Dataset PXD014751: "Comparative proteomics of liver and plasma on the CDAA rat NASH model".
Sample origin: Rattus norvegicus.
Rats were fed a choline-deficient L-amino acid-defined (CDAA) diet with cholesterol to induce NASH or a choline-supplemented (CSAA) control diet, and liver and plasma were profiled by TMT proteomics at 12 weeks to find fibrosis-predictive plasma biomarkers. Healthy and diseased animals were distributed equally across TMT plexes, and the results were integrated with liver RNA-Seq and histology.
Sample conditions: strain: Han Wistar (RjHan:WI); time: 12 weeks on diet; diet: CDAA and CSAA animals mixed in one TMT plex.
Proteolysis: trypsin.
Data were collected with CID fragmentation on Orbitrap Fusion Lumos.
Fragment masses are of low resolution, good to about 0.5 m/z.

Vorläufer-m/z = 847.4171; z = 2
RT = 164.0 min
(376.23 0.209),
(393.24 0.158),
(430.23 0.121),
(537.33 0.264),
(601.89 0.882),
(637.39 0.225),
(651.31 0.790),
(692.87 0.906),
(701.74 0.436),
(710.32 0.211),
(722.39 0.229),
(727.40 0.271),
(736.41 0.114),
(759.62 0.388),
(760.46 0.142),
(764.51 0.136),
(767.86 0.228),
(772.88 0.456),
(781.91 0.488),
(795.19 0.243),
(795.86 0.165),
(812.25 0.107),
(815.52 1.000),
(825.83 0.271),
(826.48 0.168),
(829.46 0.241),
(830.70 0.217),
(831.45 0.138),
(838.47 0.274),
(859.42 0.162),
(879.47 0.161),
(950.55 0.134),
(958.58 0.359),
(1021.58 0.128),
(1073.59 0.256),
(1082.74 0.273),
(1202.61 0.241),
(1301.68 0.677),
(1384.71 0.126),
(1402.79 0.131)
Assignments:
393.24: y3 +TC[+57.0215]L
736.41: y6 +DEV
722.39: b4
859.42: b5 +H
958.58: b6 +V
1073.59: b7 +D
537.33: b7++
1202.61: b8 +E
601.89: b8++
1301.68: b9 +V
651.31: b9++
1402.79: b10 +T
781.91: b11++ +C[+57.0215]
376.23: y3-NH3
1384.71: b10-H2O
831.45: a5
838.47: p-H2O++
Proposed peptides:
#1 [+229.1629]-TLYDHVDEVTC[+57.0215]L - 0.99
Modified residues: a TMT 6/10/11-plex tag on the N-terminus and carbamidomethylation on C11
Molecular formula: C71[13C]4H117N16[15N]O25S
Precursor mass error: -2.1 ppm
Backbone bonds with an ion: 8 of 11
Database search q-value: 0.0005
Source protein: Cleavage stimulation factor subunit 1 (Cstf1, Q5BJQ6)
Protein positions: 168-179
Protein's organism: Rattus norvegicus
Precursor neutral mass: 1692.820 Da
Residues whose order the peaks leave open: T1-D4